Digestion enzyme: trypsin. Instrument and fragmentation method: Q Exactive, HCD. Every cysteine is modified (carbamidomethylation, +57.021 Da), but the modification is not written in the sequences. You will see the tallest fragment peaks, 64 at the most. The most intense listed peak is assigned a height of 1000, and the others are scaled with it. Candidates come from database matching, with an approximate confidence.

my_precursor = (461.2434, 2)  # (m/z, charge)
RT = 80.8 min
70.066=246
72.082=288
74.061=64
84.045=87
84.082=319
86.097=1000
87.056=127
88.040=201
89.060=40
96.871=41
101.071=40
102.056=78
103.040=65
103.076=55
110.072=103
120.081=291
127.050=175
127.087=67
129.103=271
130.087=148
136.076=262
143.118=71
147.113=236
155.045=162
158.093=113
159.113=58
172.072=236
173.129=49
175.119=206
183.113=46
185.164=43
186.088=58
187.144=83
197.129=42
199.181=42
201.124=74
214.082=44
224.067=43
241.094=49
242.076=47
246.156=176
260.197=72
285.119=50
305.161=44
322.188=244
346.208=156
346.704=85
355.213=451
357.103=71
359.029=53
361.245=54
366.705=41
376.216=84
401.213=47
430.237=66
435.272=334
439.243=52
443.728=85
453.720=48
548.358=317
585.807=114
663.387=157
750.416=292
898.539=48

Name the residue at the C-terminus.
It is arginine (R).

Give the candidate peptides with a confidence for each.
GNSDLLFR, firm, 99%

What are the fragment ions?
- y1 +R, 175.119
- y2 +F, 322.188
- y3 +L, 435.272
- y4 +L, 548.358
- y5 +D, 663.387
- y6 +S, 750.416
- b2 +GN, 172.072
- y1-NH3, 158.093
- y2-NH3, 305.161
- y6-H2O++, 366.705
- b2-NH3, 155.045
- b3-H2O, 241.094
- b3-NH3, 242.076
- b4-NH3, 357.103
- immonium L/I, 86.097
- immonium N, 87.056
- immonium D, 88.040
- immonium F, 120.081

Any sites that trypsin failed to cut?
No.

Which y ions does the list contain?
y1, y2, y3, y4, y5 and y6.

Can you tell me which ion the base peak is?
That peak, m/z 86.097, is immonium L/I: the immonium ion of leucine or isoleucine.